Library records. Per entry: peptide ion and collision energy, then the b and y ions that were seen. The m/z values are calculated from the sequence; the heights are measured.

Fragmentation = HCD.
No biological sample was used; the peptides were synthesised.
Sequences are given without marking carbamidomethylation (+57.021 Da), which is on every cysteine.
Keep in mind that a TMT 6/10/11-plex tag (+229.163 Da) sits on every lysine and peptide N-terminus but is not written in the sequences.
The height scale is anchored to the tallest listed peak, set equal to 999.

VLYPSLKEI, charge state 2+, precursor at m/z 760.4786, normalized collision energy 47
329.239|999 b1
442.323|559 b2
605.386|140 b3
618.402|100 y3
731.486|30 y4
789.471|20 b5
818.518|40 y5
915.571|80 y6
1078.635|20 y7

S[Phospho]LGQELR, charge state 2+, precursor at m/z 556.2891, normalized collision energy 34
175.119|509 y1
288.203|999 y2
397.169|170 b1
417.246|50 y3
510.253|20 b2
545.304|40 y4
567.274|100 b3
602.326|200 y5
695.333|140 b4
715.410|200 y6
824.375|230 b5
937.459|30 b6

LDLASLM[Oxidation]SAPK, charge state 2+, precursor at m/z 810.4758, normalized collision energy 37
343.254|170 b1
376.276|120 y1
458.281|669 b2
473.328|999 y2
544.366|190 y3
571.365|250 b3
631.398|190 y4
642.402|280 b4
729.434|270 b5
842.518|170 b6
891.517|10 y6
978.549|20 y7
989.554|30 b7
1049.586|30 y8
1076.586|40 b8
1147.623|40 b9
1162.670|20 y9
1277.697|10 y10

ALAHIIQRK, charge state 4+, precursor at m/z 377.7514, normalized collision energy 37
301.207|659 b1
311.697|130 b4++
330.721|50 y3++
341.892|40 y6+++
376.276|679 y1
387.263|420 y4++
414.291|929 b2
443.805|609 y5++
485.328|999 b3
512.335|240 y6++
547.853|90 y7++
622.387|110 b4

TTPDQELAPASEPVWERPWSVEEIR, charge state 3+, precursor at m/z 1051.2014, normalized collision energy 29
175.119|250 y1
331.218|125 b1
432.266|250 b2
586.315|749 y9++
644.345|500 b4
841.936|874 y13++
901.446|375 b6
1014.531|375 b7
1015.521|125 y8
1034.018|375 y17++
1085.568|999 b8
1126.079|125 y19++
1171.622|250 y9
1254.630|375 y21++
1360.669|375 y23++
1411.193|125 y24++
1469.732|500 b12
1489.243|125 b24++
1665.853|125 b14

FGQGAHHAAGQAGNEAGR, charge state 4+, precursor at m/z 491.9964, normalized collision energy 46
152.092|10 y3++
175.119|480 y1
232.140|609 y2
303.178|839 y3
322.170|30 b7+++
345.849|30 b8+++
369.528|10 b9+++
377.239|230 b1
388.535|20 b10+++
414.222|629 b6++
432.220|380 y4
434.260|220 b2
482.751|949 b7++
518.270|599 b8++
530.249|40 y17+++
546.263|280 y5
553.788|210 b9++
562.319|180 b3
582.299|160 b10++
603.284|390 y6
619.340|430 b4
646.328|50 b11++
674.322|180 y7
690.377|859 b5
827.436|999 b6

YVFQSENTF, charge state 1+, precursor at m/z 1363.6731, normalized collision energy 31
393.234|929 b1
492.302|999 b2
639.370|749 b3
767.429|879 b4
854.461|470 b5
983.504|569 b6
1097.547|519 b7
1198.594|240 b8